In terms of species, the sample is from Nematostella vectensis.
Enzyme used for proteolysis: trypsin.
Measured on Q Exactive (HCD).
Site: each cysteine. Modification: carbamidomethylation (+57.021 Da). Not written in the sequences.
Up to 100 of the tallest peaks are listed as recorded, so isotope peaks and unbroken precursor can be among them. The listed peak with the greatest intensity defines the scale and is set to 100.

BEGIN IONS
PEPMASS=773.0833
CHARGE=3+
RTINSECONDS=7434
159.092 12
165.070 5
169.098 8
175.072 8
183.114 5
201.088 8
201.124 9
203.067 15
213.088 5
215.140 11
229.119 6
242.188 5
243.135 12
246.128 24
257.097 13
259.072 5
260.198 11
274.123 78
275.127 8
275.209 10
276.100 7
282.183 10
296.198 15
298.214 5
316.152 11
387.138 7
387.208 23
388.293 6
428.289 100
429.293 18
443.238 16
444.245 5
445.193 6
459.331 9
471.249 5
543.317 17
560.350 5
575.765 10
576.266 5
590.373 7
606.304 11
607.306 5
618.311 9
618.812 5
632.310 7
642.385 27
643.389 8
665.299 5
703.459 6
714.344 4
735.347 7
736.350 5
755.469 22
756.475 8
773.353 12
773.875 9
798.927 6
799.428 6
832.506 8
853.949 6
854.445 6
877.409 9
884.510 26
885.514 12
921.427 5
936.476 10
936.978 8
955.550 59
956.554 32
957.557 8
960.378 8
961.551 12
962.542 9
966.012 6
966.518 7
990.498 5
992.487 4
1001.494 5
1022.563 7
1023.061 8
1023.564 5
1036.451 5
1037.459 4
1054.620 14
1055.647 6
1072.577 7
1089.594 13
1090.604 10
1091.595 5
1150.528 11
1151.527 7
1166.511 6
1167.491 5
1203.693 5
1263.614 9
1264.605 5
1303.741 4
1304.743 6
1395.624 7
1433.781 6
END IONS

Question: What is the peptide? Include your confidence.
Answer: LCLYDGKEGNLVAEIVDPALK [almost certain]

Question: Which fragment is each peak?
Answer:
mz,ion
169.098,internal PA
201.088,internal AE
213.088,internal DP
215.140,internal EI-28
242.188,y2-18
243.135,internal EI
246.128,a2
260.198,y2
274.123,b2
275.127,b2 M+1
282.183,internal PAL
387.208,b3
428.289,y4
429.293,y4 M+1
543.317,y5
575.765,b10^2
576.266,b10^2 M+1
632.310,b11^2
642.385,y6
643.389,y6 M+1
665.299,b5
755.469,y7
756.475,y7 M+1
884.510,y8
885.514,y8 M+1
936.476,b17-18^2
936.978,b17-18^2 M+1
955.550,y9
956.554,y9 M+1
957.557,y9 M+2
966.012,y18^2
966.518,y18^2 M+1
1022.563,y19^2
1023.061,y19^2 M+1
1023.564,y19^2 M+2
1054.620,y10
1150.528,b10
1151.527,b10 M+1
1263.614,b11

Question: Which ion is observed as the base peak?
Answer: The ion y4 gives the peak at m/z 428.289; it corresponds to the last 4 residues (PALK), charge 1+.